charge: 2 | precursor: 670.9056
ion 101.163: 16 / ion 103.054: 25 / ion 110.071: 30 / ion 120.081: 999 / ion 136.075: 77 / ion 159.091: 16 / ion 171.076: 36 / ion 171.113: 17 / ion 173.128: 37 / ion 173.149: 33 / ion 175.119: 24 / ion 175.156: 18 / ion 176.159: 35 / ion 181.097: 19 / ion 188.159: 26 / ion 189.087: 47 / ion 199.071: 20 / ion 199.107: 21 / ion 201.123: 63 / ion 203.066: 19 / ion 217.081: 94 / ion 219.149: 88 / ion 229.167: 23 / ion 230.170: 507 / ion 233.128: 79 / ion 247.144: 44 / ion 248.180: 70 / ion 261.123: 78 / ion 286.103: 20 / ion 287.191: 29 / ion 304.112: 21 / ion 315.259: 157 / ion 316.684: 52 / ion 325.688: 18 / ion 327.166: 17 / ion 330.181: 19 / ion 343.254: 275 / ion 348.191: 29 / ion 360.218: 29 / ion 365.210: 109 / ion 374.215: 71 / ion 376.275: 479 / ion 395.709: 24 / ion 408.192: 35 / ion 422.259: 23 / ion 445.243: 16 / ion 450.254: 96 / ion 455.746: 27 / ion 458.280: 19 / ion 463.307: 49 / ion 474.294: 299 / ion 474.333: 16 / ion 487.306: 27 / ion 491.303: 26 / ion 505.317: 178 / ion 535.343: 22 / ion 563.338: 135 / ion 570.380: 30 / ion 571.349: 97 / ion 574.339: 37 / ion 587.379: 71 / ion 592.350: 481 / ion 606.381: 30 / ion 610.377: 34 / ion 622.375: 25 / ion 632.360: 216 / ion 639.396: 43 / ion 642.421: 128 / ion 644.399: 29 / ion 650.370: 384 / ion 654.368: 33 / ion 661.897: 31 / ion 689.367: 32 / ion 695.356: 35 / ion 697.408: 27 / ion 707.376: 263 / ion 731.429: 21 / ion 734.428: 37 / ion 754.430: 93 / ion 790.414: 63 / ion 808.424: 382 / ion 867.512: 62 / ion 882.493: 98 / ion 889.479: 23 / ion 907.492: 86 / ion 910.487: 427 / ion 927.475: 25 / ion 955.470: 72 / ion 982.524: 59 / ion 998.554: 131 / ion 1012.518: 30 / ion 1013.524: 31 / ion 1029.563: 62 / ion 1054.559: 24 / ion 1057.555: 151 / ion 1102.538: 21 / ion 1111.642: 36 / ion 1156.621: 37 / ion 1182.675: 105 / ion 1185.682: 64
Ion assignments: y1 at 376.275, y2 at 463.307, y3 at 610.377, y4 at 697.408, y5 at 754.430, y6 at 867.512, y7 at 998.554, b1 at 343.254, b2 at 474.294, b3 at 587.379, b4 at 644.399, b5 at 731.429, a1 at 315.259, precursor-H2O++ at 661.897, Imm-F at 120.081, intact tag at 230.170
Peptide: [TMT6plex]-IMLGSFSK[TMT6plex]
Assignment confidence: 99%
Modified residues: a TMT 6/10/11-plex tag on the N-terminus and a TMT 6/10/11-plex tag on K8
Mass error: +2.0 ppm
Bonds covered: 7 of 7
Measured neutral mass: 1339.797 Da
Order taken from the database: none

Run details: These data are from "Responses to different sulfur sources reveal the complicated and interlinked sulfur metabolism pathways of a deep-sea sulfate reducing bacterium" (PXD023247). This one is from Oceanidesulfovibrio marinus. The protease here was trypsin. For these measurements the instrument was Q Exactive Plus and fragmentation was done by HCD.